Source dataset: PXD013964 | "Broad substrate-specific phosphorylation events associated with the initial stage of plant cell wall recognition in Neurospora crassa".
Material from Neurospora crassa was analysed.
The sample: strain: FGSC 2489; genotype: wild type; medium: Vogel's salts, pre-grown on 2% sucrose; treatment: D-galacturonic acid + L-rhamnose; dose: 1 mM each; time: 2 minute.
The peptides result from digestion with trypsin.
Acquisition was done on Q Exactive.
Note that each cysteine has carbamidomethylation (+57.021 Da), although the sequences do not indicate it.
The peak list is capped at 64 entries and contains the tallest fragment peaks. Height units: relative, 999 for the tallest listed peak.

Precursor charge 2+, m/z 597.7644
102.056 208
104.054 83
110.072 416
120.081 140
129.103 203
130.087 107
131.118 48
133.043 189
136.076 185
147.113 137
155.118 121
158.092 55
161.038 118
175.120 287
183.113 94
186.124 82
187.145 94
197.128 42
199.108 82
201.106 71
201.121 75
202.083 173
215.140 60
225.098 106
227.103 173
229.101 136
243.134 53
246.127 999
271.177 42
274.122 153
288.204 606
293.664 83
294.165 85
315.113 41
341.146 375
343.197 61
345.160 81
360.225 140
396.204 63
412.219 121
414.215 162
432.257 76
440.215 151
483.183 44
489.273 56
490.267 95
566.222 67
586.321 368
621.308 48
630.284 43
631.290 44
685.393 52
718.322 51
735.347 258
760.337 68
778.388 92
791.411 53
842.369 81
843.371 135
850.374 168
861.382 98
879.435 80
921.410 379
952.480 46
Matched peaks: y_1 +R = 175.12, y_2 +L = 288.20, y_4 +SD = 490.27, y_5 +M = 621.31, y_6 +N = 735.35, y_7 +D = 850.37, y_8 +A = 921.41, b_2 +CL = 274.12, b_3 +A = 345.16, y_1-17 = 158.09, y_2-17 = 271.18, y_6-17 = 718.32, a_1 = 133.04, a_2 = 246.13, imm M = 104.05
Peptide matches:
  CLADNMSDLR (prob. 0.99)
Formula: C46H79N15O18S2 | Calculated mass: 1193.5169 Da | Error: -2.2 ppm | Backbone bonds with an ion: 7 of 9 | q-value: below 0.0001 | Source protein: 5-oxoprolinase (NCU04569, V5INS7) | Organism: Neurospora crassa | Residues the ladder does not order: C1-L2, S7-D8